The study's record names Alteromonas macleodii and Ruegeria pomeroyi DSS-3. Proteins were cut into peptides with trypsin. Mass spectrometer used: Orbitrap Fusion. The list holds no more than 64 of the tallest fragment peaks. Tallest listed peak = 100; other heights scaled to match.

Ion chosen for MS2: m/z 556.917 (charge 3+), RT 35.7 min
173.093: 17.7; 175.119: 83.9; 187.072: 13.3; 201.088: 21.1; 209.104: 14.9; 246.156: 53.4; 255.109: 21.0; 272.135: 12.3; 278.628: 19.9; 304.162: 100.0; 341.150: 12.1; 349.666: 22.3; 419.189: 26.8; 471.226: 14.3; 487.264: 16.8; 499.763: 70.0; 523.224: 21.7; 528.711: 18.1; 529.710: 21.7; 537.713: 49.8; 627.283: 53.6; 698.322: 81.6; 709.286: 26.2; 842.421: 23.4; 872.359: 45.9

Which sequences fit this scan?
ADAHQGEYVAAHDER
Assignment confidence: 99%
Also possible: none

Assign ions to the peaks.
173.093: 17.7 ?; 175.119: 83.9 y1; 187.072: 13.3 b2; 201.088: 21.1 ?; 209.104: 14.9 int AH; 246.156: 53.4 ?; 255.109: 21.0 ?; 272.135: 12.3 ?; 278.628: 19.9 y4++; 304.162: 100.0 y2; 341.150: 12.1 y6-NH3++; 349.666: 22.3 y6++; 419.189: 26.8 y3; 471.226: 14.3 ?; 487.264: 16.8 ?; 499.763: 70.0 ?; 523.224: 21.7 b5; 528.711: 18.1 ?; 529.710: 21.7 ?; 537.713: 49.8 ?; 627.283: 53.6 y5; 698.322: 81.6 y6; 709.286: 26.2 b7; 842.421: 23.4 ?; 872.359: 45.9 b8

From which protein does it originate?
Metallopeptidase, family M24 (SPO2857, Q5LPJ1, Ruegeria pomeroyi), residues 38 to 52.